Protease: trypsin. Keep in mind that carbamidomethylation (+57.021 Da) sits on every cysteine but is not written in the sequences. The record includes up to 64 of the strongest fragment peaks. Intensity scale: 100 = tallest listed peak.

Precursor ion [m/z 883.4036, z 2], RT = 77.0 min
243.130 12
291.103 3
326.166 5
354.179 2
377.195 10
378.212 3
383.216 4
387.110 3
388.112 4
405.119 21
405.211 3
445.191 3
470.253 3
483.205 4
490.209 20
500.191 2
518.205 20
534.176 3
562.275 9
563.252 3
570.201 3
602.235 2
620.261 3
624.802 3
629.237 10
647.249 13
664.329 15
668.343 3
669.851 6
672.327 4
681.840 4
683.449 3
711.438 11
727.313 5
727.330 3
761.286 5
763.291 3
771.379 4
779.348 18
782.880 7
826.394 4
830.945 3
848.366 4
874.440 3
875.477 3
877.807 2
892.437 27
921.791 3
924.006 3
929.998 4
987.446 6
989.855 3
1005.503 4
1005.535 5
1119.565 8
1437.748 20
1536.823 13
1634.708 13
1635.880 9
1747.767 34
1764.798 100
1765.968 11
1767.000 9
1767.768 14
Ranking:
1) SDSDIENILDTWTEK (99%)
Calculated mass: 1764.8054 Da; Precursor mass error: -7.2 ppm; Share of listed intensity explained: 34%; Backbone bonds with an ion: 8 of 14; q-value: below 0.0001; Measured neutral mass: 1764.793 Da; Residues whose order the peaks leave open: S1-D4, T11-W12, T13-K15
Identified fragments: 892.437 = y_7, 405.119 = b_4, 518.205 = b_5, 490.209 = a_5, 779.348 = y_6, 664.329 = y_5, 647.249 = b_6, 377.195 = y_3, 629.237 = b_6-H2O, 1119.565 = y_9, 987.446 = b_9, 1005.535 = y_8, 761.286 = b_7, 874.440 = y_7-H2O, 387.110 = b_4-H2O, 624.802 = y_10++, 445.191 = SDIE internal, 500.191 = b_5-H2O